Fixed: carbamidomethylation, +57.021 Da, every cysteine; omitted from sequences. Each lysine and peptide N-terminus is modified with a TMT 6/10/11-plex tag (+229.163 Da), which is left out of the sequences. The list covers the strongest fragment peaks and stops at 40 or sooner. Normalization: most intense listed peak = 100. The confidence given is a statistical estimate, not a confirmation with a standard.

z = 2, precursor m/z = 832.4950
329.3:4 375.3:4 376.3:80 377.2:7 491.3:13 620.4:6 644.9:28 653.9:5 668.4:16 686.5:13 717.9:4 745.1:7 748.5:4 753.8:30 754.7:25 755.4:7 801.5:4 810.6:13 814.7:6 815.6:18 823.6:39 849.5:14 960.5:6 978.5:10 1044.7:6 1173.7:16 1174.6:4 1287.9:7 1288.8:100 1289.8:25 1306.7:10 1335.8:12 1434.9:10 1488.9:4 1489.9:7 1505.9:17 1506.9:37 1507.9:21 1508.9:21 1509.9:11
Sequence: VKETQEDK - 99%
Mods: only the fixed ones; Theoretical neutral mass: 1662.9761 Da; Error: -0.4 ppm; Intensity explained: 63%; Bonds covered: 7 of 7; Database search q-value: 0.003; From protein: Band 4.1-like protein 2 (EPB41L2, O43491); Protein's organism: Homo sapiens; Neutral mass: 1662.975 Da; Residues the ladder does not order: none
What each peak is:
329.3	b1
376.3	y1
377.2	y1 isotope
491.3	y2
620.4	y3
644.9	b7^2
668.4	b2-H2O
686.5	b2
748.5	y4
815.6	b3
823.6	p-H2O^2
849.5	y5
960.5	y6-H2O
978.5	y6
1044.7	b5
1173.7	b6
1174.6	b6 isotope
1288.8	b7
1289.8	b7 isotope
1335.8	y7

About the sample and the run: The analysed material came from Homo sapiens. Digest: trypsin. Instrument: Orbitrap Fusion (fragmentation by CID). Low-resolution MS/MS; allow 0.5 m/z on fragment masses.